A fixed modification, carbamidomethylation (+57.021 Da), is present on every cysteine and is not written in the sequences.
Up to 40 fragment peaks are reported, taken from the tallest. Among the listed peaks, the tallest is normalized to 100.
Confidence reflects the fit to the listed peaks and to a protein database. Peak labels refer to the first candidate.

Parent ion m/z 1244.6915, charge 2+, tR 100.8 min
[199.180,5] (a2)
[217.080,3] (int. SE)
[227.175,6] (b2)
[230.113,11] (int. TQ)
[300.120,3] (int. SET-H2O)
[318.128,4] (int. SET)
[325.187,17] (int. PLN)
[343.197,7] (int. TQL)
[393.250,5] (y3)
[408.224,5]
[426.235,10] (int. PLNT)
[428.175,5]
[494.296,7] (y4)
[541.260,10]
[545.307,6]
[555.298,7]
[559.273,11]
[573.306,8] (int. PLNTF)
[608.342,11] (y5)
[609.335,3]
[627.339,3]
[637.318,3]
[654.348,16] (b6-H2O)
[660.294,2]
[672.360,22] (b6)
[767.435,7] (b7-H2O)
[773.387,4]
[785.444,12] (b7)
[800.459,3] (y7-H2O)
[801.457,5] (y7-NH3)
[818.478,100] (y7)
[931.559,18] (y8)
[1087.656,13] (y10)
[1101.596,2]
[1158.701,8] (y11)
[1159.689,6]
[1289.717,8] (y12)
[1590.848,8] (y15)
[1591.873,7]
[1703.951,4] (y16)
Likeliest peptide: LLSETQLLSDVMAGVIPLNTFVK, probability 0.99
Chemical formula: C113H190N26O34S
Explained intensity: 81%
Bonds covered: 12 of 22
Measured neutral mass: 2487.368 Da
Order taken from the database: S3-Q6, S9-V11, G14-V15, P17-L18, F21-K23

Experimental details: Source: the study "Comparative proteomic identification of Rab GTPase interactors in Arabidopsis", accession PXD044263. Sample from Arabidopsis thaliana. The sample: strain: Col-0; material: roots; treatment: naphthyl acetic acid; dose: 5 µM; time: 3 days after treatment (17 days growth); medium: 0.3x Murashige and Skoog, 1% sucrose, liquid; extract: anti-GFP co-immunoprecipitation of crosslinked microsomes. Proteolysis was carried out with trypsin. These spectra were measured on Q Exactive.